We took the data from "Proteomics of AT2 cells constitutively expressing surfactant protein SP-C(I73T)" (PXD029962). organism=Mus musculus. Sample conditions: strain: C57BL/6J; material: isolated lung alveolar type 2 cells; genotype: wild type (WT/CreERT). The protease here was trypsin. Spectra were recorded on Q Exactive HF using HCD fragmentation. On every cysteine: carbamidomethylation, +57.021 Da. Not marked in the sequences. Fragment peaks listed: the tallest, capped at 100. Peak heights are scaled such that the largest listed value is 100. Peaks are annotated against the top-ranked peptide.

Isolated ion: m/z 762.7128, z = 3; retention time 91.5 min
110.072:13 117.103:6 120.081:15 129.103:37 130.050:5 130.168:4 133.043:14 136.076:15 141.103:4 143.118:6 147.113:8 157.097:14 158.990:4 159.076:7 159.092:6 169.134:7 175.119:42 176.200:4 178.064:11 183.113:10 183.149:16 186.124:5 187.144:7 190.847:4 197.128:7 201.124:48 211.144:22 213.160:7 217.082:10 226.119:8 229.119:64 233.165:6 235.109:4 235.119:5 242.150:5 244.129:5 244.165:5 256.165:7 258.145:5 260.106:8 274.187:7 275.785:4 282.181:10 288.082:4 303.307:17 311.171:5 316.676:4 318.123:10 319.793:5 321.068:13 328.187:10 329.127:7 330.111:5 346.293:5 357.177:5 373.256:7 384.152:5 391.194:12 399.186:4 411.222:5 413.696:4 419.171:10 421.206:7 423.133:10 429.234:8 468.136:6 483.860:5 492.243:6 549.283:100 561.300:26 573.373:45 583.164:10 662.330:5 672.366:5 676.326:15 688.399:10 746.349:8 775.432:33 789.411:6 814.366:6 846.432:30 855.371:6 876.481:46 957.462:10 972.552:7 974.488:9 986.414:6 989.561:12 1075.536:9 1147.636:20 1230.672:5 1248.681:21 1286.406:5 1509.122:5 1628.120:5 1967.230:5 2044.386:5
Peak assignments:
175.119 → y1+ +R
274.187 → y2+ +V
373.256 → y3+ +V
573.373 → y5+ +SL
688.399 → y6+ +D
775.432 → y7+ +S
876.481 → y8+ +T
989.561 → y9+ +L
1147.636 → y11+ +GT
1248.681 → y12+ +T
229.119 → b2+ +VE
328.187 → b3+ +V
1230.672 → y12-H2O+
201.124 → a2+
423.133 → CFD internal
468.136 → CCF internal
492.243 → FDKT internal
583.164 → CCFD internal
120.081 → imm(F)
133.043 → imm(C(cam))
Proposed sequence: VEVCCFDKTGTLTSDSLVVR - firm, 99%
Modified residues: only the fixed ones
Error: +5.9 ppm
Matched intensity: 37%
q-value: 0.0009
Measured neutral mass: 2285.117 Da